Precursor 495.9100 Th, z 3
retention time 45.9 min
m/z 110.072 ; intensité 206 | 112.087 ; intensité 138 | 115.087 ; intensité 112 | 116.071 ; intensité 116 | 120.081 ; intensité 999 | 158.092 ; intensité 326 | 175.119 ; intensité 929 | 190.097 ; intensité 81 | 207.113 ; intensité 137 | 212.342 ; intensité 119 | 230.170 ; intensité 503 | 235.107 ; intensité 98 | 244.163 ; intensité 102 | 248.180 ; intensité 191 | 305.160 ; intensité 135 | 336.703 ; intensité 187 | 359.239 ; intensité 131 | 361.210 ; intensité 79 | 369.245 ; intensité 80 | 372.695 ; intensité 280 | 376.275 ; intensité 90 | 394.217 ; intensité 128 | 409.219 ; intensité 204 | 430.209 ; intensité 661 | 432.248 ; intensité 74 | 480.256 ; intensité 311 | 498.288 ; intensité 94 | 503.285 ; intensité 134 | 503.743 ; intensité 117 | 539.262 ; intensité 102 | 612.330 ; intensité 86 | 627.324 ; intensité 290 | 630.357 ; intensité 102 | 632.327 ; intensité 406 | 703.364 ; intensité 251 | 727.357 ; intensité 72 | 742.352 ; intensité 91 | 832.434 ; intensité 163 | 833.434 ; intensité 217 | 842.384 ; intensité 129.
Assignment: [+229.1629]-RENDDFASFR (very high)
Calculated monoisotopic mass: 1484.7211 Da; Explained intensity: 66%; Backbone bonds with an ion: 5 of 9; Neutral mass: 1484.708 Da; Stretches of unproven order: R1-D4, S8-F9
Peak annotations: 175.119 (y1); 409.219 (y3); 480.256 (y4); 627.324 (y5); 742.352 (y6); 372.695 (b4++); 430.209 (b5++); 503.743 (b6++); 539.262 (b7++); 158.092 (y1-NH3); 305.160 (y2-NH3); 498.288 (b2-NH3); 612.330 (b3-NH3); 727.357 (b4-NH3); 842.384 (b5-NH3); 207.113 (internal SF-CO); 235.107 (internal SF); 112.087 (R-NH3 immonium); 120.081 (F immonium); 230.170 (intact tag)
Likely also present: [+229.1629]-MAAEALR, charge 2, m/z 495.78; its peaks: 359.239 (y3); 432.248 (b2); 503.285 (b3); 630.357 (y6); 632.327 (b4); 703.364 (b5)

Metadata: The biological material was derived from Equus caballus. Experimental condition: strain: Thoroughbred; material: gluteus medius muscle; mixed groups: 5 RER-susceptible and 5 control horses in one TMT11 multiplex. Cleaved with trypsin. Spectra from Q Exactive HF.